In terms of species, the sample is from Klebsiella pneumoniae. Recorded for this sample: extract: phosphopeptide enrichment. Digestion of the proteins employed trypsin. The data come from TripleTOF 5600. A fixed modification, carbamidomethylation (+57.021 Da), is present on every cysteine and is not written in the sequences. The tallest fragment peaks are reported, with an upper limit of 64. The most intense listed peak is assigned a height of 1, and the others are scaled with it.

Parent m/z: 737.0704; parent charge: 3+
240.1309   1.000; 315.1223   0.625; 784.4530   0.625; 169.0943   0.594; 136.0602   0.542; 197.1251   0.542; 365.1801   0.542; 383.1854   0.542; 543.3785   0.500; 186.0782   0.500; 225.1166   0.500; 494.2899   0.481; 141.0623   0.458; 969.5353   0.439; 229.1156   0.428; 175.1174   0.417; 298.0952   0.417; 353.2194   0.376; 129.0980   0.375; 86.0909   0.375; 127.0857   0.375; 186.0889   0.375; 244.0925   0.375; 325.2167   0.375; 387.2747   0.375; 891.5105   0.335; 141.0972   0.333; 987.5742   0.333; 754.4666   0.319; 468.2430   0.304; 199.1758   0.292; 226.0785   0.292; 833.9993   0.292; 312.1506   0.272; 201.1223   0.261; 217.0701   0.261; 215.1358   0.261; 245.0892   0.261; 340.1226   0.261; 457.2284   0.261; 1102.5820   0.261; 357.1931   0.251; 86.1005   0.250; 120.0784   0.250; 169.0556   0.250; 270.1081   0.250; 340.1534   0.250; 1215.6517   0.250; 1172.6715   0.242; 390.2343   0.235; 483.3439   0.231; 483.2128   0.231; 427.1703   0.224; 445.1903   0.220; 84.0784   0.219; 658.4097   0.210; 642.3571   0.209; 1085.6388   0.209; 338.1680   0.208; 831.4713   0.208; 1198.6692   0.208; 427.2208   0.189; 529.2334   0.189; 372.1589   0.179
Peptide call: ANEIDVPAALIDSEIDVLRR [0.90]
Modifications: none | Mass error: +6.5 ppm | Share of listed intensity explained: 23% | Organism: Klebsiella pneumoniae | Observed mass: 2208.189 Da | Residues the ladder does not order: A1-N2, E3-I4, P7-L10, S13-I15, V17-R19
Matched peaks:
240.1309   1.000 (unknown); 315.1223   0.625 (unknown); 784.4530   0.625 (y14²⁺); 169.0943   0.594 (unknown); 136.0602   0.542 (unknown); 197.1251   0.542 (unknown); 365.1801   0.542 (unknown); 383.1854   0.542 (unknown); 543.3785   0.500 (y4); 186.0782   0.500 (unknown); 225.1166   0.500 (unknown); 494.2899   0.481 (y8²⁺); 141.0623   0.458 (unknown); 969.5353   0.439 (y8-H2O); 229.1156   0.428 (unknown); 175.1174   0.417 (y1); 298.0952   0.417 (unknown); 353.2194   0.376 (unknown); 129.0980   0.375 (unknown); 86.0909   0.375 (unknown); 127.0857   0.375 (unknown); 186.0889   0.375 (b2); 244.0925   0.375 (unknown); 325.2167   0.375 (unknown); 387.2747   0.375 (unknown); 891.5105   0.335 (y16²⁺); 141.0972   0.333 (unknown); 987.5742   0.333 (y8); 754.4666   0.319 (y6-NH3); 468.2430   0.304 (unknown); 199.1758   0.292 (unknown); 226.0785   0.292 (unknown); 833.9993   0.292 (y15²⁺); 312.1506   0.272 (unknown); 201.1223   0.261 (unknown); 217.0701   0.261 (unknown); 215.1358   0.261 (unknown); 245.0892   0.261 (unknown); 340.1226   0.261 (unknown); 457.2284   0.261 (unknown); 1102.5820   0.261 (y9); 357.1931   0.251 (unknown); 86.1005   0.250 (unknown); 120.0784   0.250 (unknown); 169.0556   0.250 (unknown); 270.1081   0.250 (unknown); 340.1534   0.250 (unknown); 1215.6517   0.250 (y10); 1172.6715   0.242 (unknown); 390.2343   0.235 (unknown); 483.3439   0.231 (unknown); 483.2128   0.231 (unknown); 427.1703   0.224 (unknown); 445.1903   0.220 (unknown); 84.0784   0.219 (unknown); 658.4097   0.210 (y5); 642.3571   0.209 (unknown); 1085.6388   0.209 (unknown); 338.1680   0.208 (unknown); 831.4713   0.208 (unknown); 1198.6692   0.208 (y10-NH3); 427.2208   0.189 (unknown); 529.2334   0.189 (unknown); 372.1589   0.179 (unknown)